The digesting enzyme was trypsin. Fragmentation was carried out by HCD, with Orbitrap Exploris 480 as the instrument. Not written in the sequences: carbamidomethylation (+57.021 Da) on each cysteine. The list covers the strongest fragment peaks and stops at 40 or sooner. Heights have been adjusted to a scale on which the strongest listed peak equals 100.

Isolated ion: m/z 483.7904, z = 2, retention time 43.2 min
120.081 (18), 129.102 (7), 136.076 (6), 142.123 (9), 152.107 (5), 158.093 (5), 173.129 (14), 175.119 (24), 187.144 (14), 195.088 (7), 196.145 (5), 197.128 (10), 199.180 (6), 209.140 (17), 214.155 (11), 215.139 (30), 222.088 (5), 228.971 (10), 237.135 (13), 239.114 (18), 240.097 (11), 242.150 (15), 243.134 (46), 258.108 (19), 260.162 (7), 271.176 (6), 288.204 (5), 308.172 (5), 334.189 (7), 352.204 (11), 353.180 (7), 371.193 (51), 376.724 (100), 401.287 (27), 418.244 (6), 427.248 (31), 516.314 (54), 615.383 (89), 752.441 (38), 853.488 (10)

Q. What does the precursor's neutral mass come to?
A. With 1.00728 as the proton mass, (m/z − 1.00728) × 2 = 965.566 Da.

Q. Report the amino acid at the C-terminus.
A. Arginine, written R.

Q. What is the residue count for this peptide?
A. 8 residues in total.

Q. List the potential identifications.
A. LTHVDIIR
Assignment confidence: firm

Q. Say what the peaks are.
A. 158.09 -> y1-NH3; 175.12 -> y1; 187.14 -> a2; 197.13 -> b2-H2O; 209.14 -> internal HV-CO; 215.14 -> b2; 237.14 -> internal HV; 239.11 -> internal TH; 271.18 -> y2-NH3; 288.20 -> y2; 334.19 -> b3-H2O; 376.72 -> y6^2; 401.29 -> y3; 418.24 -> y7-H2O^2; 427.25 -> y7^2; 516.31 -> y4; 615.38 -> y5; 752.44 -> y6; 853.49 -> y7

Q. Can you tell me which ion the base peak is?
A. m/z 376.724 is labelled y6^2, which refers to the last 6 residues (HVDIIR), charge 2+.